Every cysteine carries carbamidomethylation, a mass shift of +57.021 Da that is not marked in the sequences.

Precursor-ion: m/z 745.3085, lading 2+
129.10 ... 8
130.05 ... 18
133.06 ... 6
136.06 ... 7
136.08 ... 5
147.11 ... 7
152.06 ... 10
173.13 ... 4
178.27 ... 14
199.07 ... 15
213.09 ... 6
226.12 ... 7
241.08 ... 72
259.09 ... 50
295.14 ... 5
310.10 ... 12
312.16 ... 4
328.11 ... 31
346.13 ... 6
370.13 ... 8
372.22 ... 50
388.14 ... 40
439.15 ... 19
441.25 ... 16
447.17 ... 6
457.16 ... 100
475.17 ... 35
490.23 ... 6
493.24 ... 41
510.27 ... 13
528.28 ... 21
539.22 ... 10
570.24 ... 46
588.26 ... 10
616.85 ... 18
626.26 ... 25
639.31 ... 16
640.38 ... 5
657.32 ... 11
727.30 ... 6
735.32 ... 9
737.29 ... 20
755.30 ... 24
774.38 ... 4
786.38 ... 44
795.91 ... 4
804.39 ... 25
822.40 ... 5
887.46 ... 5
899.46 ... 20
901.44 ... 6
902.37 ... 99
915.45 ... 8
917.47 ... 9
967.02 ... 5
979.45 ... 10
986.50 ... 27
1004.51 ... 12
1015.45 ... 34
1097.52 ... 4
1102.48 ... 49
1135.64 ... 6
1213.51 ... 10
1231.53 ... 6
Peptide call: [Acetyl]-SEESLFESS[Phospho]PQK (0.99)
Modified residues: acetylation on the N-terminus and phosphorylation on S9
Molecular formula: C60H93N14O28P
Calculated monoisotopic mass: 1488.6021 Da
Mass error: +0.2 ppm
Matched intensity: 71%
Precursor neutral mass: 1488.602 Da
Fragment ions:
129.10 ... 8 [y1-18]
130.05 ... 18 [b1]
133.06 ... 6 [?]
136.06 ... 7 [?]
136.08 ... 5 [?]
147.11 ... 7 [y1]
152.06 ... 10 [?]
173.13 ... 4 [?]
178.27 ... 14 [?]
199.07 ... 15 [?]
213.09 ... 6 [?]
226.12 ... 7 [int PQ]
241.08 ... 72 [b2-18]
259.09 ... 50 [b2]
295.14 ... 5 [?]
310.10 ... 12 [?]
312.16 ... 4 [?]
328.11 ... 31 [int EES-18]
346.13 ... 6 [int EES]
370.13 ... 8 [b3-18]
372.22 ... 50 [y3]
388.14 ... 40 [b3]
439.15 ... 19 [?]
441.25 ... 16 [y4-98]
447.17 ... 6 [a4]
457.16 ... 100 [b4-18]
475.17 ... 35 [b4]
490.23 ... 6 [?]
493.24 ... 41 [?]
510.27 ... 13 [?]
528.28 ... 21 [y5-98]
539.22 ... 10 [y4]
570.24 ... 46 [b5-18]
588.26 ... 10 [b5]
616.85 ... 18 [?]
626.26 ... 25 [y5]
639.31 ... 16 [?]
640.38 ... 5 [?]
657.32 ... 11 [y6-98]
727.30 ... 6 [?]
735.32 ... 9 [b6]
737.29 ... 20 [y6-18]
755.30 ... 24 [y6]
774.38 ... 4 [?]
786.38 ... 44 [?]
795.91 ... 4 [?]
804.39 ... 25 [y7-98]
822.40 ... 5 [?]
887.46 ... 5 [?]
899.46 ... 20 [?]
901.44 ... 6 [?]
902.37 ... 99 [y7]
915.45 ... 8 [?]
917.47 ... 9 [y8-98]
967.02 ... 5 [?]
979.45 ... 10 [?]
986.50 ... 27 [?]
1004.51 ... 12 [y9-98]
1015.45 ... 34 [y8]
1097.52 ... 4 [?]
1102.48 ... 49 [y9]
1135.64 ... 6 [?]
1213.51 ... 10 [y10-18]
1231.53 ... 6 [y10]

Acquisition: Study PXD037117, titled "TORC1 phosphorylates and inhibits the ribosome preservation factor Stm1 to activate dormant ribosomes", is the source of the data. Species listed for the study: Saccharomyces cerevisiae and Homo sapiens. Sample details: extract: phosphopeptides (Fe(III)-IMAC enrichment). Data were collected on Orbitrap Fusion Lumos.